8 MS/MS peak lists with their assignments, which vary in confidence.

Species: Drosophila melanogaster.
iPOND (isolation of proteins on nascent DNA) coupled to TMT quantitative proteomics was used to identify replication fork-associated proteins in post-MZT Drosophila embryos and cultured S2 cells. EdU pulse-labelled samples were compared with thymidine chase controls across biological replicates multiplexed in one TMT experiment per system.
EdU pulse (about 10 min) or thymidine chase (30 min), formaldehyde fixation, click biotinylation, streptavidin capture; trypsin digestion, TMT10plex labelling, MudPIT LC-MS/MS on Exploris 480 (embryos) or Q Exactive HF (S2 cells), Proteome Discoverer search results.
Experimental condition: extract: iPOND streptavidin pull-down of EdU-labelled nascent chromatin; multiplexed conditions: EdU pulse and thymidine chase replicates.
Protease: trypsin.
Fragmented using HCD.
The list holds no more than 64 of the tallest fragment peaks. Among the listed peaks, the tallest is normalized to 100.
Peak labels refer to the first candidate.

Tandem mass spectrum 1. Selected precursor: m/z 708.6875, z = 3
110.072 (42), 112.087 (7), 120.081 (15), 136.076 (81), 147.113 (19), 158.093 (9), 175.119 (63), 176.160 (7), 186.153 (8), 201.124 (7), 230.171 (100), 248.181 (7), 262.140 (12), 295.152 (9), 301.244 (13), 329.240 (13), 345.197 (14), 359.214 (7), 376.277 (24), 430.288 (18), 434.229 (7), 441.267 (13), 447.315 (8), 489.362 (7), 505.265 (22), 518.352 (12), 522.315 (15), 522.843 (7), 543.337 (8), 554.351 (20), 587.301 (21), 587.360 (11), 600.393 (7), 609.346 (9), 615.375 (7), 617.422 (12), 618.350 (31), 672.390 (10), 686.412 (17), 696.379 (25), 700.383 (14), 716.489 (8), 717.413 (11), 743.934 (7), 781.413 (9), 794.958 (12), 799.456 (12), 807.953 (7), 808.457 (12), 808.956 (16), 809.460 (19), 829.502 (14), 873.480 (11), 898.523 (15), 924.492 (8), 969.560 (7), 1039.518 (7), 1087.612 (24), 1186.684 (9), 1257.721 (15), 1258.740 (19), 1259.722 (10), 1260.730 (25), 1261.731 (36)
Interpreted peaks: 175.12 -> y1+, 522.32 -> y4+, 609.35 -> y5+, 696.38 -> y6+, 809.46 -> y7+, 924.49 -> y8+, 1039.52 -> y9+, 434.23 -> b2+, 505.27 -> b3+, 618.35 -> b4+, 781.41 -> b5+, 158.09 -> y1-NH3+, 295.15 -> y2-NH3+, 441.27 -> b3-CH4SO+, 554.35 -> b4-CH4SO+, 717.41 -> b5-CH4SO+, 110.07 -> imm. H, 112.09 -> imm. R-NH3, 136.08 -> imm. Y, 230.17 -> cleaved tag
Suggested sequence: (tmt)-M(ox)GALYSNTDDLSSPIHR picked at isotope +2, 0.99
Mods: a TMT 6/10/11-plex tag on the N-terminus and oxidation on M1
Molecular formula: C87[13C]4H145N24[15N]O31S
Theoretical neutral mass: 2121.0364 Da
Explained intensity: 47%
Bonds covered: 11 of 16
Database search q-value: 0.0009
Protein: Anillin (scra, Q9V4P1)

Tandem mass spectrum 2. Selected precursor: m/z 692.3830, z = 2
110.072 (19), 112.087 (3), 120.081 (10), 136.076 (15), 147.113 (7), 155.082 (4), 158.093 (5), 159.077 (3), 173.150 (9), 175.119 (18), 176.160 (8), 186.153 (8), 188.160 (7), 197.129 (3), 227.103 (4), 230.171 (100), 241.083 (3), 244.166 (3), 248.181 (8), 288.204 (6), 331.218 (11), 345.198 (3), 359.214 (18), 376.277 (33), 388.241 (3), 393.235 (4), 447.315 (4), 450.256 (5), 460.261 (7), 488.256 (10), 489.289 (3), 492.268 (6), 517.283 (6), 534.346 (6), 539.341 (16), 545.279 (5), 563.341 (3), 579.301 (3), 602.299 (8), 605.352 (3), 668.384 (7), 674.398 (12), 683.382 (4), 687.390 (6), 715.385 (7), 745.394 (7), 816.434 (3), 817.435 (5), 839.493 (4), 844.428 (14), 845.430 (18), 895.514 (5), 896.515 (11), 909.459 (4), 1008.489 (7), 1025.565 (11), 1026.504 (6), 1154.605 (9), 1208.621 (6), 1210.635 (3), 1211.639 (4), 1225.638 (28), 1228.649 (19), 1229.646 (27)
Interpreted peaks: 376.28 -> y1+, 539.34 -> y2+, 668.38 -> y3+, 895.51 -> y6+, 359.21 -> b1+, 488.26 -> b2+, 545.28 -> b3+, 602.30 -> b4+, 715.39 -> b5+, 844.43 -> b6+, 331.22 -> a1+, 460.26 -> a2+, 517.28 -> a3+, 687.39 -> a5+, 816.43 -> a6+, 136.08 -> imm. Y, 230.17 -> cleaved tag, 817.44 -> a6+ isotope, 845.43 -> b6+ isotope, 896.52 -> y6+ isotope
Suggested sequence: (tmt)-EEGGLEYK(tmt) picked at isotope +1, 0.99
Mods: a TMT 6/10/11-plex tag on the N-terminus and a TMT 6/10/11-plex tag on K8
Molecular formula: C56[13C]8H101N11[15N]2O20
Theoretical neutral mass: 1381.7495 Da
Explained intensity: 49%
Bonds covered: 7 of 7
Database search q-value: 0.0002

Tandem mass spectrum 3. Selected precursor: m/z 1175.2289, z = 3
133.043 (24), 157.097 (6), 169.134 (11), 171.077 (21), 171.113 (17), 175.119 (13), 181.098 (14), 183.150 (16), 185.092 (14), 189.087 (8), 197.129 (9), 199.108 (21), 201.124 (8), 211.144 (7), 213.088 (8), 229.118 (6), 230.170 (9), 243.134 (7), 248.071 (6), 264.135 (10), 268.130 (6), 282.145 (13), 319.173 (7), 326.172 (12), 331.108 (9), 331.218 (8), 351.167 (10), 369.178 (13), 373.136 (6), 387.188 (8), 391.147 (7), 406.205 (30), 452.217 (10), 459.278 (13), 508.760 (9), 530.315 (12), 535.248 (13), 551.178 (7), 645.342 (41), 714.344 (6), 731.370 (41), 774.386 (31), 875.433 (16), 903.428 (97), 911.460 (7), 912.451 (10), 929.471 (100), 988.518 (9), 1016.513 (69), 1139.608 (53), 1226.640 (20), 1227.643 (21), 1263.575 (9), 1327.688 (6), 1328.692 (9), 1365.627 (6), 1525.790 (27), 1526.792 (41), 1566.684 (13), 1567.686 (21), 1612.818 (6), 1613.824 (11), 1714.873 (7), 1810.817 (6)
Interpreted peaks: 175.12 -> y1+, 319.17 -> y3+, 406.21 -> y4+, 535.25 -> y5+, 268.13 -> y5++, 731.37 -> y7+, 929.47 -> y9+, 1139.61 -> y11+, 1226.64 -> y12+, 1327.69 -> y13+, 1525.79 -> y15+, 1612.82 -> y16+, 331.22 -> b1+, 459.28 -> b2+, 530.32 -> b3+, 645.34 -> b4+, 774.39 -> b5+, 903.43 -> b6+, 1016.51 -> b7+, 1263.58 -> b9+, 1566.68 -> b12+, 714.34 -> y7-NH3+, 911.46 -> y9-H2O+, 912.45 -> y9-NH3+, 875.43 -> a6+, 988.52 -> a7+, 157.10 -> internal SP-CO, 169.13 -> internal PV-CO, 171.08 -> internal ST-H2O, 171.11 -> internal PT-CO, 181.10 -> internal PT-H2O, 183.15 -> internal PI-CO, 185.09 -> internal SP, 189.09 -> internal ST, 197.13 -> internal PV, 199.11 -> internal PT, 201.12 -> internal DL-CO, 211.14 -> internal PI, 229.12 -> internal DL, 243.13 -> internal EI, 248.07 -> internal C(cam)S, 326.17 -> internal PVE, 387.19 -> internal TSPT, 391.15 -> internal STSD, 133.04 -> imm. C(cam), 230.17 -> cleaved tag, 1227.64 -> y12+ isotope, 1328.69 -> y13+ isotope, 1526.79 -> y15+ isotope, 1567.69 -> b12+ isotope, 1613.82 -> y16+ isotope
Suggested sequence: (tmt)-TQADEEIC(cam)STSDLETSPTTSPIPTPVESGSR picked at isotope +2, 0.99
Mods: a TMT 6/10/11-plex tag on the N-terminus and carbamidomethylation on C8
Molecular formula: C142[13C]4H238N37[15N]O60S
Theoretical neutral mass: 3520.6566 Da
Explained intensity: 90%
Bonds covered: 20 of 30
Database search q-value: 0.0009

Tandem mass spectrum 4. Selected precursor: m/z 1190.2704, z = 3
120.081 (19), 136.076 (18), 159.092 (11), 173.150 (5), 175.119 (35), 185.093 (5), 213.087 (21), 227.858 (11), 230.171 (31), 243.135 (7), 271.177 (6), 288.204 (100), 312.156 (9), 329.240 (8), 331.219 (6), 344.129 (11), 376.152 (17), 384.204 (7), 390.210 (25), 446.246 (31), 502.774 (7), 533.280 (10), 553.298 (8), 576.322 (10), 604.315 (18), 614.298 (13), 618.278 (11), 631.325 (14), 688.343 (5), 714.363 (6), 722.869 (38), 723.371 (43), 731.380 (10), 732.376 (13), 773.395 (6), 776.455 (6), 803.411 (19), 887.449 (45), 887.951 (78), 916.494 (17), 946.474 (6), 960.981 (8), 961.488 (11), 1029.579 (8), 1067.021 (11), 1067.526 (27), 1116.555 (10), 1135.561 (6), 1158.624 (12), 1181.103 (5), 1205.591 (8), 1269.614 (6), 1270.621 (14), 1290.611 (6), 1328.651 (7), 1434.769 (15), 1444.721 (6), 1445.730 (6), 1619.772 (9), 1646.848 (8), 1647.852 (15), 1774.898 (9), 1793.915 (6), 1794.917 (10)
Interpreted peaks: 175.12 -> y1+, 288.20 -> y2+, 631.33 -> y5+, 732.38 -> y6+, 803.41 -> y7+, 916.49 -> y8+, 1029.58 -> y9+, 1158.62 -> y10+, 1434.77 -> y12+, 1646.85 -> y14+, 1793.92 -> y15+, 331.22 -> b1+, 446.25 -> b2+, 533.28 -> b3+, 604.32 -> b4+, 502.77 -> b7++, 1444.72 -> b11+, 722.87 -> b11++, 773.40 -> b12++, 887.45 -> b14++, 960.98 -> b15++, 1067.02 -> b17++, 1269.61 -> b20++, 271.18 -> y2-NH3+, 614.30 -> y5-NH3+, 714.36 -> y6-H2O+, 1116.56 -> b8-NH3+, 576.32 -> a4+, 185.09 -> internal PD-CO, 213.09 -> internal PD, 243.14 -> internal LE, 312.16 -> internal PVD, 344.13 -> internal PMD, 376.15 -> internal PDY, 618.28 -> internal PDYLE, 120.08 -> imm. F, 136.08 -> imm. Y, 230.17 -> cleaved tag, 723.37 -> b11++ isotope, 887.95 -> b14++ isotope, 961.49 -> b15++ isotope, 1067.53 -> b17++ isotope, 1445.73 -> b11+ isotope, 1647.85 -> y14+ isotope, 1794.92 -> y15+ isotope
Suggested sequence: (tmt)-TDSAPFREPVDTIDFPDYLEIIATPMDLR picked at isotope +2, 0.99
Mods: a TMT 6/10/11-plex tag on the N-terminus
Molecular formula: C158[13C]4H249N36[15N]O51S
Theoretical neutral mass: 3565.7853 Da
Explained intensity: 83%
Bonds covered: 18 of 28
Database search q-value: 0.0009
Protein: BRWD3 (BRWD3, Q9VC96)

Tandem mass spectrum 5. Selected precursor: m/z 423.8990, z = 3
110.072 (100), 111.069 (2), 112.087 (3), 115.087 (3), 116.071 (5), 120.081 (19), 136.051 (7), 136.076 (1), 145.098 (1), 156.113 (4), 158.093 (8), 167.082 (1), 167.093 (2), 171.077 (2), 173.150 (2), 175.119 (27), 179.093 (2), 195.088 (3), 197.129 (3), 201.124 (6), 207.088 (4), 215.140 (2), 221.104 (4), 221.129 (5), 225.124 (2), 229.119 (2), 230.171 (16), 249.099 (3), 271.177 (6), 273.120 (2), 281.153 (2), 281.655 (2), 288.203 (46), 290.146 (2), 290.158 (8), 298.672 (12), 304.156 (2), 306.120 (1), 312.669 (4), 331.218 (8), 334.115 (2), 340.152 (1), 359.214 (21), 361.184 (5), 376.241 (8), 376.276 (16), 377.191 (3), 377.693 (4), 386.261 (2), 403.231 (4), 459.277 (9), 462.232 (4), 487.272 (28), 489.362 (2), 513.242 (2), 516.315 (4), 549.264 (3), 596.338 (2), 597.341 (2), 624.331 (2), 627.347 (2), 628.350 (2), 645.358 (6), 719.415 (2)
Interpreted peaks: 175.12 -> y1+, 288.20 -> y2+, 403.23 -> y3+, 516.32 -> y4+, 645.36 -> y5+, 359.21 -> b1+, 487.27 -> b2+, 624.33 -> b3+, 312.67 -> b3++, 377.19 -> b4++, 158.09 -> y1-NH3+, 271.18 -> y2-NH3+, 627.35 -> y5-H2O+, 304.16 -> b3-NH3++, 331.22 -> a1+, 459.28 -> a2+, 596.34 -> a3+, 201.12 -> internal LD-CO, 229.12 -> internal LD, 110.07 -> imm. H, 112.09 -> imm. R-NH3, 230.17 -> cleaved tag, 377.69 -> b4++ isotope, 597.34 -> a3+ isotope, 628.35 -> y5-H2O+ isotope
Suggested sequence: (tmt)-EQHELDLR picked at isotope +1, 0.99
Mods: a TMT 6/10/11-plex tag on the N-terminus
Molecular formula: C51[13C]4H90N15[15N]O18
Theoretical neutral mass: 1267.6724 Da
Explained intensity: 68%
Bonds covered: 7 of 7
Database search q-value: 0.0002
Protein: FI01414p (Mtr3, Q9VW53)

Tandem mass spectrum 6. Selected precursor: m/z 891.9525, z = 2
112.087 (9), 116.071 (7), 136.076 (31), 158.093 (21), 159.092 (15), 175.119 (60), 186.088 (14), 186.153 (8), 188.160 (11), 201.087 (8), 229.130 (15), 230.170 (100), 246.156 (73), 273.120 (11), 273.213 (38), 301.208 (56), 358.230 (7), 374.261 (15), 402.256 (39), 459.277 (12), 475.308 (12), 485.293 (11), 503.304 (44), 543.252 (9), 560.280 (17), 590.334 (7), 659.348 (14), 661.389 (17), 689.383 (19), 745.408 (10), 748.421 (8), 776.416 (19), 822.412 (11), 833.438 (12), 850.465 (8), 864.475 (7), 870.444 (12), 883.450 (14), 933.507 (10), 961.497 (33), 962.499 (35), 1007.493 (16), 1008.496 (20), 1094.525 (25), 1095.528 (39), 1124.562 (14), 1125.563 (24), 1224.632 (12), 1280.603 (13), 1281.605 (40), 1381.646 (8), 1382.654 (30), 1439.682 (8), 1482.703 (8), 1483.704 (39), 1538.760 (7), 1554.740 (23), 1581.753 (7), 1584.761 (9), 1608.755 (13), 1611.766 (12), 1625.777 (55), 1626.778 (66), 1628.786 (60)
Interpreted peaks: 175.12 -> y1+, 246.16 -> y2+, 560.28 -> y6+, 659.35 -> y7+, 822.41 -> y8+, 1007.49 -> y10+, 1094.53 -> y11+, 1280.60 -> y12+, 1381.65 -> y13+, 1482.70 -> y14+, 301.21 -> b1+, 402.26 -> b2+, 503.30 -> b3+, 689.38 -> b4+, 776.42 -> b5+, 833.44 -> b6+, 961.50 -> b7+, 1124.56 -> b8+, 158.09 -> y1-NH3+, 229.13 -> y2-NH3+, 543.25 -> y6-NH3+, 485.29 -> b3-H2O+, 273.21 -> a1+, 374.26 -> a2+, 475.31 -> a3+, 661.39 -> a4+, 748.42 -> a5+, 933.51 -> a7+, 186.09 -> internal GQ, 201.09 -> internal AE, 273.12 -> internal SGQ, 112.09 -> imm. R-NH3, 136.08 -> imm. Y, 159.09 -> imm. W, 230.17 -> cleaved tag, 962.50 -> b7+ isotope
Suggested sequence: (tmt)-ATTWSGQYVGGAEAR, 0.99
Mods: a TMT 6/10/11-plex tag on the N-terminus
Molecular formula: C75[13C]4H120N21[15N]O25
Theoretical neutral mass: 1781.8900 Da
Precursor error: +0.3 ppm
Explained intensity: 60%
Bonds covered: 11 of 14
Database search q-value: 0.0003
Protein: Streptavidin (P22629)
Termini: one end was not made by the enzyme

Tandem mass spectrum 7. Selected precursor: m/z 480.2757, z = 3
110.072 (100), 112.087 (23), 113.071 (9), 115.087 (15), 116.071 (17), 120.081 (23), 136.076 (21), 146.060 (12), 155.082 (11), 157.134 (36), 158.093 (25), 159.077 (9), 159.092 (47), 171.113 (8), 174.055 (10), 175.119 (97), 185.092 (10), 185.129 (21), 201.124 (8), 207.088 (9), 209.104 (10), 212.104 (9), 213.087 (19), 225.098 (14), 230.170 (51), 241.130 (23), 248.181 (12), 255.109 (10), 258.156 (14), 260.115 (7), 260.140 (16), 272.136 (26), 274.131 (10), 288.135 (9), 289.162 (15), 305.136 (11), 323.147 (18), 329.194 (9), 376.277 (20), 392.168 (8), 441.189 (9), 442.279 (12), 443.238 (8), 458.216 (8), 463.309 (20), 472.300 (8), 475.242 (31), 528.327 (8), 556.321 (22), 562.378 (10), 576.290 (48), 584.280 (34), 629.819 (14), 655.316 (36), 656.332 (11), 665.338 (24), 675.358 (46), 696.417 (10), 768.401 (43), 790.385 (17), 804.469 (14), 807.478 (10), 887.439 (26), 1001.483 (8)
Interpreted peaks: no ion series assigned
Suggested sequence: no confident match

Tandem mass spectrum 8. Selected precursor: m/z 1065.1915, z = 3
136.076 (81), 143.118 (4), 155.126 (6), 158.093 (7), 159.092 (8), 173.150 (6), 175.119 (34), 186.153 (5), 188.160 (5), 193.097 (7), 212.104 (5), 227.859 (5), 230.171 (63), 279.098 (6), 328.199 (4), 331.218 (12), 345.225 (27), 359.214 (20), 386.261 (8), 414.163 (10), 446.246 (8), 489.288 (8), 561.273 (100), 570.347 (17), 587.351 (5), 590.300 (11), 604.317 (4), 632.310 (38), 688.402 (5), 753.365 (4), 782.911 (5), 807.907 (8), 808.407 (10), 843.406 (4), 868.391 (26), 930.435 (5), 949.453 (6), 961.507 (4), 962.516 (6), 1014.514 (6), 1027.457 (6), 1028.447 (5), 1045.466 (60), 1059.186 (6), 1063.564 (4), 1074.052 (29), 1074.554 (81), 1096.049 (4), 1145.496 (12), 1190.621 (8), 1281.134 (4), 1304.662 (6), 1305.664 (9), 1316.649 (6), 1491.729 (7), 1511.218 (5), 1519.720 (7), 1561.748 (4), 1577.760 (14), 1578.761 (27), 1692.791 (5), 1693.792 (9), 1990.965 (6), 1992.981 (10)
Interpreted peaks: 175.12 -> y1+, 345.23 -> y3+, 587.35 -> y5+, 688.40 -> y6+, 961.51 -> y8+, 1190.62 -> y11+, 1304.66 -> y12+, 1577.76 -> y15+, 1692.79 -> y16+, 1074.05 -> y18++, 359.21 -> b1+, 446.25 -> b2+, 561.27 -> b3+, 632.31 -> b4+, 843.41 -> b6+, 930.44 -> b7+, 1045.47 -> b8+, 807.91 -> b11++, 158.09 -> y1-NH3+, 328.20 -> y3-NH3+, 1027.46 -> b8-H2O+, 1028.45 -> b8-NH3+, 331.22 -> a1+, 604.32 -> a4+, 212.10 -> internal PN, 414.16 -> internal PNSD, 570.35 -> internal DPK(tmt), 159.09 -> imm. W, 230.17 -> cleaved tag, 808.41 -> b11++ isotope, 962.52 -> y8+ isotope, 1074.55 -> y18++ isotope, 1305.66 -> y12+ isotope, 1578.76 -> y15+ isotope, 1693.79 -> y16+ isotope
Suggested sequence: (tmt)-ESDAPNSDPK(tmt)DSGENGATSWTLEGLR picked at isotope +2, 0.99
Mods: a TMT 6/10/11-plex tag on the N-terminus and a TMT 6/10/11-plex tag on K10
Molecular formula: C128[13C]8H213N35[15N]2O51
Theoretical neutral mass: 3190.5420 Da
Explained intensity: 71%
Bonds covered: 16 of 25
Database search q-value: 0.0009
Protein: RNA polymerase II transcriptional coactivator (Ssb-c31a, Q9VLR5)